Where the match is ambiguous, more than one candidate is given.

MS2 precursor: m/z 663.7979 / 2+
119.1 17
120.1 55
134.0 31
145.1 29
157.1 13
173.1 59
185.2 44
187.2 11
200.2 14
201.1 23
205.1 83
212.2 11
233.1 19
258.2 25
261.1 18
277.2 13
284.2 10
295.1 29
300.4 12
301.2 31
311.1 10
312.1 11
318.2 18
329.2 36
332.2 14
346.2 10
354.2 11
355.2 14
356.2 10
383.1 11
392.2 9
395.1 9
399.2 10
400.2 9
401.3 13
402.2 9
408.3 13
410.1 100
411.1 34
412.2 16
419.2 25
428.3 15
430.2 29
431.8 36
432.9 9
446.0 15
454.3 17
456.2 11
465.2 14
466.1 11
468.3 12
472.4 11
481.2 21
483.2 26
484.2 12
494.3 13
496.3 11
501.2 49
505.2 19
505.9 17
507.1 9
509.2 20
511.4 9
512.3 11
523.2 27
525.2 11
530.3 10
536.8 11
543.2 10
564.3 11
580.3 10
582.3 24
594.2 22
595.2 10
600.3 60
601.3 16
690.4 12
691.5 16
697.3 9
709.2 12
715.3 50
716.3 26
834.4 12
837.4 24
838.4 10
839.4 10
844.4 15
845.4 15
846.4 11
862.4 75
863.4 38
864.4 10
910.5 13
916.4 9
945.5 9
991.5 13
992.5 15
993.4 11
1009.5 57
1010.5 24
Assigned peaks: 134.0 [y1 +D]; 205.1 [y2 +A]; 318.2 [y3 +I]; 465.2 [y4 +M[Oxidation]]; 173.1 [b2 +TA]; 301.2 [b3 +Q]; 430.2 [b4 +E]; 501.2 [b5 +A]; 600.3 [b6 +V]; 715.3 [b7 +D]; 862.4 [b8 +F]; 1009.5 [b9 +M[Oxidation]]; 594.2 [y5-H2O]; 284.2 [b3-NH3]; 483.2 [b5-H2O]; 582.3 [b6-H2O]; 697.3 [b7-H2O]; 844.4 [b8-H2O]; 145.1 [a2]; 120.1 [F immonium]; 595.2 [y5-H2O iso1]; 601.3 [b6 iso1]; 716.3 [b7 iso1]; 863.4 [b8 iso1]; 1010.5 [b9 iso1]
Ranked matches:
  TAQEAVDFM[Oxidation]IAD [0.99]
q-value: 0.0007; Protein's organism: Ruminiclostridium cellulolyticum; Neutral mass: 1325.581 Da; Cleavage: one end was not made by the enzyme; Order taken from the database: T1-A2

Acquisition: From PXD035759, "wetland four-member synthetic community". Conditions of this sample: organism: Ruminiclostridium cellulolyticum + Desulfovibrio vulgaris + Methanospirillum hungatei + Methanosaeta concilii; strain: H10 + Hildenborough + JF-1 + GP6; material: cells (quad-culture cell pellet); medium: modified VM medium with 10 g/L cellulose. Cleavage enzyme: trypsin. Acquisition: HCD on LTQ Orbitrap Elite. Fragments were measured at unit resolution, so match them within 0.5 m/z.